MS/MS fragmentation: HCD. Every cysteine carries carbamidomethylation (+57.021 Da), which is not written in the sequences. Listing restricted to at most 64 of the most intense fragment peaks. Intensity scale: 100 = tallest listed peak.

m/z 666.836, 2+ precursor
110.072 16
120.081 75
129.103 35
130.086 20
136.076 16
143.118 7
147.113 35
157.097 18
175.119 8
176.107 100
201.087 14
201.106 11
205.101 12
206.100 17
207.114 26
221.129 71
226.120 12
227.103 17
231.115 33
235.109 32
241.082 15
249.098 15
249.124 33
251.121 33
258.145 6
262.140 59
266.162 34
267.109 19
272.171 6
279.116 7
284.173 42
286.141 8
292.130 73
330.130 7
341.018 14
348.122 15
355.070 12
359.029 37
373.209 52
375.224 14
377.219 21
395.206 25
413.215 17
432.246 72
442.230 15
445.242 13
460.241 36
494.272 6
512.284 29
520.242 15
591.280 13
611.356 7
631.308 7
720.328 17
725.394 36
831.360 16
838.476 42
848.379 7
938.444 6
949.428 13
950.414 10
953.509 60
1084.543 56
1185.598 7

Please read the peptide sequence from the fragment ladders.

For the precursor at m/z 666.836 in charge state 2+, the neutral mass is 1331.657 Da.

y series, C-terminal end first, starting from the mass of water plus a proton (19.018):
y1 147.113: +128.095 = K
y2 284.173: +137.060 = H
y3 413.215: +129.042 = E
y4 512.284: +99.069 = V
y5 611.356: +99.072 = V
y6 725.394: +114.038 = N
y7 838.476: +113.082 = L/I
y8 953.509: +115.033 = D
y9 1084.543: +131.034 = M
y10 1185.598: +101.055 = T
Delta mass, final y ion to intact peptide (MH+): 147.07 = F

FTMDLNVVEHK is the matched peptide, and its calculated mass is 1331.654 Da. The mass differences alone cannot distinguish L from I.

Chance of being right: 99%
Annotated peaks: [(147.113, "y1"), (284.173, "y2"), (413.215, "y3"), (512.284, "y4"), (611.356, "y5"), (725.394, "y6"), (838.476, "y7"), (953.509, "y8"), (1084.543, "y9"), (1185.598, "y10"), (249.124, "b2"), (129.103, "y1-18"), (130.086, "y1-17"), (266.162, "y2-18"), (395.206, "y3-18"), (494.272, "y4-18"), (231.115, "b2-18"), (221.129, "a2"), (348.122, "internal TMD"), (442.230, "internal DLNV"), (110.072, "imm. H"), (120.081, "imm. F")]